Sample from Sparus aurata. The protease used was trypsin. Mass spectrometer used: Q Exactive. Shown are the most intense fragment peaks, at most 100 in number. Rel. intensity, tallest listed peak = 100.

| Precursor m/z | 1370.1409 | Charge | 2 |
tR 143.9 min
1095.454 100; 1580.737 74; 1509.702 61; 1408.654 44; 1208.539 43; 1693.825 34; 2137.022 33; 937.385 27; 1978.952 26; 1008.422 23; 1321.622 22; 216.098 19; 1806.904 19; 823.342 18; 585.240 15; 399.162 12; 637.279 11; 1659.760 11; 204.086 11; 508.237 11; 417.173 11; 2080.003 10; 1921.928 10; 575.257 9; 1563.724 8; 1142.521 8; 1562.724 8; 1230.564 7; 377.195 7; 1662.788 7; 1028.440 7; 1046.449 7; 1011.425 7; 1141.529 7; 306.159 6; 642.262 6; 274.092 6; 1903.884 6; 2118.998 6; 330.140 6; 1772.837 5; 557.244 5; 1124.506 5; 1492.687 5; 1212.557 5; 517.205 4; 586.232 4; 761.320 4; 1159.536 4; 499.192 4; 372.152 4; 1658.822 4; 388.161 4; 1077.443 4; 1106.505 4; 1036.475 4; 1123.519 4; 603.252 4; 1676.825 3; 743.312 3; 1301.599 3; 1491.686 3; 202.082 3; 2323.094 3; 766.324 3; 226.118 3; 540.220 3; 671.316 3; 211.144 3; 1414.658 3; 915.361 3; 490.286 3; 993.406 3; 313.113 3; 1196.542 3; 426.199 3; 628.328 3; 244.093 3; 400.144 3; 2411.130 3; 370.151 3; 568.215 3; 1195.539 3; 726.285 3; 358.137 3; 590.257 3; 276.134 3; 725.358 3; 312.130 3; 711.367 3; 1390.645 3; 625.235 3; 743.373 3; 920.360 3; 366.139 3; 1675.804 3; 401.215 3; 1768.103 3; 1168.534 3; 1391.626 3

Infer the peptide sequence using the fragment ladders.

The neutral mass of the precursor (m/z 1370.1409, 2+) is 2738.267 Da.

Starting from water plus a proton (19.018), the y series reads from the C-terminus:
y2 306.159: +287.141 = a gap consistent with M + R, or T + W
y3 377.195: +71.036 = A
y4 508.237: +131.042 = M
y5 637.279: +129.042 = E
y6 766.324: +129.045 = E
y7 823.342: +57.018 = G
y8 937.385: +114.043 = N
y9 1008.422: +71.037 = A
y10 1095.454: +87.032 = S
y11 1208.539: +113.085 = L/I
y12 1321.622: +113.083 = L/I
y13 1408.654: +87.032 = S
y14 1509.702: +101.048 = T
y15 1580.737: +71.035 = A
y16 1693.825: +113.088 = L/I
y17 1806.904: +113.079 = L/I
y18 1921.928: +115.024 = D
y19 1978.952: +57.024 = G
y20 2080.003: +101.051 = T
y21 2137.022: +57.019 = G
y22 2323.094: +186.072 = W
Step from the last y ion to MH+: 416.18 = a gap (residues unknown)

b ions read from the N-terminal end; the starting point is a proton (1.007):
b2 216.098: +215.091 = a gap consistent with N + T, or Q + S
b3 330.140: +114.042 = N
b4 417.173: +87.033 = S
b5 603.252: +186.079 = W
b7 761.320: +158.068 = a gap consistent with A + S, or G + T
b ion 1046.449: +285.129 = a gap consistent with E + R, or V + W
b ion 1159.536: +113.087 = L/I
b ion 1230.564: +71.028 = A

Combined: (215.091 Da)NSWGTGDLLATSLLSANGEEMA(287.141 Da). These steps give only the mass of each gap. L stands for leucine or isoleucine, which have the same mass.

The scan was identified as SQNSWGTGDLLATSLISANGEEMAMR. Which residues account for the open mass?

215.091: SQ, 215.091 by calculation
287.141: MR, 287.142 by calculation
Peptide mass: 2738.264 Da (calculated).

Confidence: almost certain
Peak annotations:
1095.454 y10
1580.737 y15
1509.702 y14
1408.654 y13
1208.539 y11
1693.825 y16
2137.022 y21
937.385 y8
1978.952 y19
1008.422 y9
1321.622 y12
216.098 b2
1806.904 y17
823.342 y7
585.240 b5-H2O
399.162 b4-H2O
637.279 y5
508.237 y4
417.173 b4
2080.003 y20
1921.928 y18
575.257 a5
1563.724 y15-NH3
1562.724 y15-H2O
1230.564 b12
377.195 y3
1028.440 b10-H2O
1046.449 b10
1141.529 b11-H2O
306.159 y2
642.262 b6-H2O
2118.998 y21-H2O
330.140 b3
1492.687 y14-NH3
1212.557 b12-H2O
761.320 b7
1159.536 b11
372.152 int(ANGE)
388.161 int(NSW)
1077.443 y10-H2O
603.252 b5
743.312 b7-H2O
1491.686 y14-H2O
202.082 int(NS)
2323.094 y22
766.324 y6
915.361 b9-H2O
313.113 b3-NH3
400.144 b4-NH3
370.151 int(NSW-H2O)
312.130 b3-H2O
1390.645 y13-H2O
920.360 y8-NH3
1675.804 y16-H2O
1391.626 y13-NH3